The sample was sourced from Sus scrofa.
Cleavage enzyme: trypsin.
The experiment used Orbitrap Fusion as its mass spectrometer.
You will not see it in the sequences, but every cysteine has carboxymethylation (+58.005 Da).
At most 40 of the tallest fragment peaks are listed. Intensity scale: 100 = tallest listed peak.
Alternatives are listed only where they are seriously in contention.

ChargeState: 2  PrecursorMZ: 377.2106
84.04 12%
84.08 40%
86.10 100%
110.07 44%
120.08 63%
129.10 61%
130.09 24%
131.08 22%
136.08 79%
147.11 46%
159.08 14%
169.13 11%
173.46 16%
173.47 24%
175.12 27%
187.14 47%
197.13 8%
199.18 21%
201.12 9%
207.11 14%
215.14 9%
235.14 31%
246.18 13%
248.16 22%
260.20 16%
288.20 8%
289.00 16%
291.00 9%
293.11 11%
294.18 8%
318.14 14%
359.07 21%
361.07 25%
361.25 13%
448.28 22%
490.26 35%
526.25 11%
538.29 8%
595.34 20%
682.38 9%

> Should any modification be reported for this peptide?
No modifications to list.

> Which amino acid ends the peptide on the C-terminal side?
The residue is lysine (K).

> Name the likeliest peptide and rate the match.
- ASFSTLK - 0.99

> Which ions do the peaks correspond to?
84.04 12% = none
84.08 40% = imm(K-NH3)
86.10 100% = imm(L/I)
110.07 44% = none
120.08 63% = imm(F)
129.10 61% = y1-H2O
130.09 24% = y1-NH3
131.08 22% = a2
136.08 79% = none
147.11 46% = y1
159.08 14% = b2
169.13 11% = none
173.46 16% = none
173.47 24% = none
175.12 27% = none
187.14 47% = none
197.13 8% = none
199.18 21% = none
201.12 9% = none
207.11 14% = none
215.14 9% = none
235.14 31% = none
246.18 13% = none
248.16 22% = none
260.20 16% = y2
288.20 8% = none
289.00 16% = none
291.00 9% = none
293.11 11% = none
294.18 8% = none
318.14 14% = none
359.07 21% = none
361.07 25% = none
361.25 13% = y3
448.28 22% = y4
490.26 35% = none
526.25 11% = none
538.29 8% = none
595.34 20% = y5
682.38 9% = y6

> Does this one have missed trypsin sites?
No site was missed.

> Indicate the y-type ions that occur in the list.
y1, y2, y3, y4, y5 and y6.

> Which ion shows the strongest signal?
At m/z 86.10: imm(L/I), corresponding to the immonium ion of leucine or isoleucine.